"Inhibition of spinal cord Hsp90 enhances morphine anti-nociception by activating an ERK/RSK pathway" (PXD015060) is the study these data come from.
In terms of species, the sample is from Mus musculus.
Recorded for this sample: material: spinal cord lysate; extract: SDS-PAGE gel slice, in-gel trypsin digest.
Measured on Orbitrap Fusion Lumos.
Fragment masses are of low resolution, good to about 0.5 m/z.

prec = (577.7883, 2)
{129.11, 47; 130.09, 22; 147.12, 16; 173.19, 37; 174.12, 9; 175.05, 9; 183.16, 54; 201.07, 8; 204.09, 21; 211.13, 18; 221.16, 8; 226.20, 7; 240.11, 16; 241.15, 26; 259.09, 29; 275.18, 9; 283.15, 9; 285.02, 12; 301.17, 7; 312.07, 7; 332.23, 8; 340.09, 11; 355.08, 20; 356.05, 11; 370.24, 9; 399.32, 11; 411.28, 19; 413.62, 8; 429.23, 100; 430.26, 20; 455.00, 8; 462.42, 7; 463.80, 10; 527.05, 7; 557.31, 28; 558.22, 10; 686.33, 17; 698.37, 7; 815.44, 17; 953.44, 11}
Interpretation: [Ammonia-loss]-QVEEEKPGAGK - 99%
Theoretical neutral mass: 1153.5615 Da
Precursor error: +0.5 ppm
Intensity explained: 56%
From protein: Spartin (Spart, Q8R1X6)
Precursor neutral mass: 1153.562 Da
Stretches of unproven order: Q1-V2
Fragment matches:
429.23	y5
183.16	a2
129.11	y1-H2O
557.31	y6
204.09	y2
430.26	y5 isotope
211.13	b2
815.44	y8
686.33	y7
147.12	y1
399.32	y8-H2O 2+
340.09	b3
558.22	y6 isotope
275.18	y3
332.23	y4
698.37	a6
312.07	a3